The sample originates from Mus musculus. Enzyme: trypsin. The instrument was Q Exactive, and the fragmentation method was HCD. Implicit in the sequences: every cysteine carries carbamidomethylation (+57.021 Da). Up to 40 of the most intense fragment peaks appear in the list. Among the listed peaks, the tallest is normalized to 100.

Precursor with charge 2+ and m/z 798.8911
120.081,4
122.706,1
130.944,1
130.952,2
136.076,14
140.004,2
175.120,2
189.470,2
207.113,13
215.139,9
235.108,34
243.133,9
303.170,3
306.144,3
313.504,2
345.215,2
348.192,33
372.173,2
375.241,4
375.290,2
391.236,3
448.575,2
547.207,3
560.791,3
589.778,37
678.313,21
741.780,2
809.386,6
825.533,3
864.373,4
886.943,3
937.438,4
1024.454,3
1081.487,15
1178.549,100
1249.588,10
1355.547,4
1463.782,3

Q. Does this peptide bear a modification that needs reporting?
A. No, none to report.

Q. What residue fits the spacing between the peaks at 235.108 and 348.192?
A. The match is leucine or isoleucine (L/I): gap 113.084, residue mass 113.084.

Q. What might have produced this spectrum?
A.
* YALAPGSQSSEMSLR: 99%

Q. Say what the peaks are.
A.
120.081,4 ?
122.706,1 ?
130.944,1 ?
130.952,2 ?
136.076,14 Imm-Y
140.004,2 ?
175.120,2 y1
189.470,2 ?
207.113,13 a2
215.139,9 ?
235.108,34 b2
243.133,9 ?
303.170,3 ?
306.144,3 ?
313.504,2 ?
345.215,2 ?
348.192,33 b3
372.173,2 ?
375.241,4 y3
375.290,2 ?
391.236,3 ?
448.575,2 ?
547.207,3 ?
560.791,3 ?
589.778,37 y11^2
678.313,21 ?
741.780,2 ?
809.386,6 y7
825.533,3 ?
864.373,4 ?
886.943,3 ?
937.438,4 y8
1024.454,3 y9
1081.487,15 y10
1178.549,100 y11
1249.588,10 y12
1355.547,4 ?
1463.782,3 ?

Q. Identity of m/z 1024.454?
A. The ion y9 gives the peak at m/z 1024.454; it corresponds to the last 9 residues (SQSSEMSLR), charge 1+.

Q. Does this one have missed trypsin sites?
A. No missed sites.

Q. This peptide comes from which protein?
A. H-2 class I histocompatibility antigen, D-B alpha chain (H2-D1, P01899), residues 344 to 358; number of other genes with the same peptide: 3.